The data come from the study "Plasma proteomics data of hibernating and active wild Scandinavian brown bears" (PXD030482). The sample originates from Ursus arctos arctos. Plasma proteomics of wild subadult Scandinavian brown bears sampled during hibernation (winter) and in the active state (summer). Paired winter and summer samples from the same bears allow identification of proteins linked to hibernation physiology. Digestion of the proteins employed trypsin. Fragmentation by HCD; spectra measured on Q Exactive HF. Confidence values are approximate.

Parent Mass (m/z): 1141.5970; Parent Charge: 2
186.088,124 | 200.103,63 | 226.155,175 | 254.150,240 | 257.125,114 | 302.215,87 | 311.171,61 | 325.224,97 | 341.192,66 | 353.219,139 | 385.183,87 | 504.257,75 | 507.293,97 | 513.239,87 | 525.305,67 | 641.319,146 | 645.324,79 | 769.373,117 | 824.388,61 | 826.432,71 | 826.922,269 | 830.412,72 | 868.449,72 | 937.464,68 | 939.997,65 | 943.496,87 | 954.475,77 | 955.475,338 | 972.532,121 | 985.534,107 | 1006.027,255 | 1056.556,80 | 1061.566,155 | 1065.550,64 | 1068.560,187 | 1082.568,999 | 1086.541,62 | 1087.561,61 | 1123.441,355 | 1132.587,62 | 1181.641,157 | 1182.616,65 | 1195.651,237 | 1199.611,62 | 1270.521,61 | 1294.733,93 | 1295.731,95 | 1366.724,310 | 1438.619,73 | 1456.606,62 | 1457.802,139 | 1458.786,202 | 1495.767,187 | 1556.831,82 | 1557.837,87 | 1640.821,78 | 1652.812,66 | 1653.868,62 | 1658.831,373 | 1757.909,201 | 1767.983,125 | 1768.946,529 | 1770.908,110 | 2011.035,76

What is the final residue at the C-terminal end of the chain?
The residue is lysine (K).

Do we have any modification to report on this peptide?
No modification to report.

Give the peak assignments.
- 341.192: y3
- 504.257: y4
- 641.319: y5
- 769.373: y6
- 868.449: y7
- 955.475: y8
- 1068.560: y9
- 1181.641: y10
- 1366.724: y12
- 1495.767: y13
- 1658.831: y14
- 1757.909: y15
- 2011.035: y18
- 1006.027: y18^2+
- 1056.556: y19^2+
- 525.305: b6
- 937.464: y8-H2O
- 1640.821: y14-H2O
- 254.150: b3-H2O
- 507.293: b6-H2O
- 1132.587: parent-H2O^2+
- 353.219: internal PGVV
- 645.324: internal PGVVYE

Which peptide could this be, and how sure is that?
GLTPGVVYEGQLISVQHYGHK
P(correct): 99%

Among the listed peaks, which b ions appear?
b6.

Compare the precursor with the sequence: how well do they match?
The calculated m/z is 1141.6000, so the error is -2.7 ppm.

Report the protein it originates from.
Fibronectin (FN1, A0A452SIQ8, Ursus americanus), residues 670 to 690; number of other genes with the same peptide: 1.

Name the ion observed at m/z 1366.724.
The signal at m/z 1366.724 is annotated y12: the last 12 residues (GQLISVQHYGHK), charge 1+.